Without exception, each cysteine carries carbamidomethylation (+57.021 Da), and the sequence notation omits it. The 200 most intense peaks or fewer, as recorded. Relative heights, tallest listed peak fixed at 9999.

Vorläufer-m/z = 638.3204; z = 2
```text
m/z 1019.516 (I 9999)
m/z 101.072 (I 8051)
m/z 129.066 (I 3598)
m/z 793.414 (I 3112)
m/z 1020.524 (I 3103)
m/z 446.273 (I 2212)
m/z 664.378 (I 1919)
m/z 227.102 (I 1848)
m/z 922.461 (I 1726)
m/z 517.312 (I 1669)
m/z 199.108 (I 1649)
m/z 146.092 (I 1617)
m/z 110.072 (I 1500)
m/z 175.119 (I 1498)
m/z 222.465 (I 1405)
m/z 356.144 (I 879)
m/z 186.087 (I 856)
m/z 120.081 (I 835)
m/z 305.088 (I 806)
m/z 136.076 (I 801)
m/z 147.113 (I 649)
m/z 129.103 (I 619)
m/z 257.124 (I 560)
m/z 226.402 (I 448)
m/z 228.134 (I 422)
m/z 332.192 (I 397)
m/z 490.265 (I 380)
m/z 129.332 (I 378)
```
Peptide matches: {"AGQPEEFASLAR": "very high"}
Chemical formula: C55H86N16O19
Precursor mass error: +0.6 ppm
Intensity explained: 82%
Cleavages seen: 8 of 11
Protein match: Ketoreductase domain-containing protein (SMACR_01574, A0A8S9A0C7)
Location: 226-237
Order not fixed by the main ion series: A1-G2, S9-A11
Peak labels: 101.072 -> a2, 120.081 -> immonium F, 129.066 -> b2, 175.119 -> y1, 186.087 -> int GQ, 199.108 -> int PE-28, 227.102 -> int PE, 257.124 -> b3, 356.144 -> int PEE, 446.273 -> y4, 517.312 -> y5, 664.378 -> y6, 793.414 -> y7, 922.461 -> y8, 1019.516 -> y9, 1020.524 -> y9 13C

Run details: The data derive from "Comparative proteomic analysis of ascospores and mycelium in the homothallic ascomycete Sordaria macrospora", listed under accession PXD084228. Organism: Sordaria macrospora. Mycelium (liquid SWG, 4 days) or ascospores (solid SWG, 9-12 days) ground in liquid nitrogen, lysed; 12% SDS-PAGE lanes cut into 6 slices, in-gel digestion, C18 STAGE tips; nanoLC C18 on Q Exactive HF, data-dependent top-10 HCD. The sample: genotype: wild type; medium: SWG medium. Enzymatic digestion was performed using trypsin. Peptides were fragmented with HCD and the spectra were recorded on Q Exactive HF.